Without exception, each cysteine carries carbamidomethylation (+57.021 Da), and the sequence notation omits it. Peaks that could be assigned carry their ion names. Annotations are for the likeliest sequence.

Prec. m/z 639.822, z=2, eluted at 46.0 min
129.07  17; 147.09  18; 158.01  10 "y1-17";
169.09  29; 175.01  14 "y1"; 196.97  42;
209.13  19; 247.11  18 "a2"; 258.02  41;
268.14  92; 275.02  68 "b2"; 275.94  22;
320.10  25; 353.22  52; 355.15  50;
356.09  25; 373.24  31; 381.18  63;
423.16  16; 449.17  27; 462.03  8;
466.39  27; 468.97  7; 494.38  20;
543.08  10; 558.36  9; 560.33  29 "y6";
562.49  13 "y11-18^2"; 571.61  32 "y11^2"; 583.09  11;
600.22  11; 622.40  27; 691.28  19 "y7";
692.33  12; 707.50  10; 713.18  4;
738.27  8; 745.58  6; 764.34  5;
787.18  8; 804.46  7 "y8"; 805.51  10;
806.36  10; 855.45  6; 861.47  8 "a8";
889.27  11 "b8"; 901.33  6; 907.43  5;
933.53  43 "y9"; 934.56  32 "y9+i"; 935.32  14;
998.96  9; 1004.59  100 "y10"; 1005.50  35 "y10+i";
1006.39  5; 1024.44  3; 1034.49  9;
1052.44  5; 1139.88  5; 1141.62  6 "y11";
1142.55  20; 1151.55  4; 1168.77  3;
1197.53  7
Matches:
1. HHAELMGLGGTR (confidence 99%)
Calculated mass: 1277.6299 Da; Explained intensity: 34%; Bonds covered: 8 of 11; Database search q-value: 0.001; From protein: Aminopeptidase (anpepla, A0A8M1QVB8); Position in protein: 130-141; Protein's organism: Danio rerio; Measured neutral mass: 1277.629 Da

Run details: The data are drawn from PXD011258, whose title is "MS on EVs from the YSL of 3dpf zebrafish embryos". Taxonomy: Danio rerio. The peptides result from digestion with trypsin. Recorded with HCD fragmentation (instrument: LTQ Orbitrap). Fragments were measured at unit resolution, so match them within 0.5 m/z.